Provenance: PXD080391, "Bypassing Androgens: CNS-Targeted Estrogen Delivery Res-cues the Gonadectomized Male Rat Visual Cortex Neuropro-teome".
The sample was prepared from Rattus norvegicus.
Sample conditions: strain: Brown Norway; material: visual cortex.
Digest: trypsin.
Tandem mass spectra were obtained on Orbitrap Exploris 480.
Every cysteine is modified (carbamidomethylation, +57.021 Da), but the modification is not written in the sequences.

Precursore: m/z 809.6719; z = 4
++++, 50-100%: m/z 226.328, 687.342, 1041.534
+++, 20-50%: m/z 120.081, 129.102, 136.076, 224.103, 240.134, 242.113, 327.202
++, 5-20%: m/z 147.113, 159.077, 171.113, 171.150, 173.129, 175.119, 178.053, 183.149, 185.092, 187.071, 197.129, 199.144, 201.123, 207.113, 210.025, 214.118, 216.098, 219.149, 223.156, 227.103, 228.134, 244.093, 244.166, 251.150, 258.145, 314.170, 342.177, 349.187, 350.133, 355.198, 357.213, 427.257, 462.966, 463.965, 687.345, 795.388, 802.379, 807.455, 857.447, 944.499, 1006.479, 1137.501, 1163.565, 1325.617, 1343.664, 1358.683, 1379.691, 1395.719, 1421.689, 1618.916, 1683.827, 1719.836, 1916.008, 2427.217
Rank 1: LNNLSPASHLASSSPPPGLPSGLPSGLPSGSPSR
Posterior probability: 60%
Ions assigned: [(175.119, "y1 +R"), (687.342, "y7"), (857.447, "y9 +GL"), (1041.534, "y11 +PS"), (1395.719, "y15"), (228.134, "b2 +LN"), (342.177, "b3 +N"), (1379.691, "b14"), (224.103, "int. PSG-H2O"), (240.134, "int. SGL-H2O"), (242.113, "int. PSG"), (258.145, "int. SGL"), (349.187, "int. PPPG"), (355.198, "int. GLPS")]